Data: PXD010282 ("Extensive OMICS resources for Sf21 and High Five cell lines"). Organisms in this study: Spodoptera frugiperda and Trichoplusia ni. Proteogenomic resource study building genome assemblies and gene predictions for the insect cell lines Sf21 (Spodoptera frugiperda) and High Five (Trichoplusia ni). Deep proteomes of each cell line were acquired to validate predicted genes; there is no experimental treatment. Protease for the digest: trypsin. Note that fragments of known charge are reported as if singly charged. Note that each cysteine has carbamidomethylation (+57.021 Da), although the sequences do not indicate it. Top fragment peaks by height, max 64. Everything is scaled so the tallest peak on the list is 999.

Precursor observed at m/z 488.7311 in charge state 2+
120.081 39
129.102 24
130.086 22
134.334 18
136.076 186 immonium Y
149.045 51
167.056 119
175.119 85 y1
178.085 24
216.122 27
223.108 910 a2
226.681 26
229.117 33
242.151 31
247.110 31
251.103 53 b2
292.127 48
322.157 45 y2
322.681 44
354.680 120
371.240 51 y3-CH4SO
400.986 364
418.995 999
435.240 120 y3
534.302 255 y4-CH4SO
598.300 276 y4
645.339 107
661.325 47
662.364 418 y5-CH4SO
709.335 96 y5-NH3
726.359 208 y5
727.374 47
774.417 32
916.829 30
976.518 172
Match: SYQYIM[Oxidation]R, very strong
Mods: oxidation on M6
Chemical formula: C43H65N11O13S
Calculated monoisotopic mass: 975.4484 Da
Precursor error: -0.8 ppm
Bond coverage: 5 of 6
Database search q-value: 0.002
Species: Trichoplusia ni
Residues whose order the peaks leave open: S1-Y2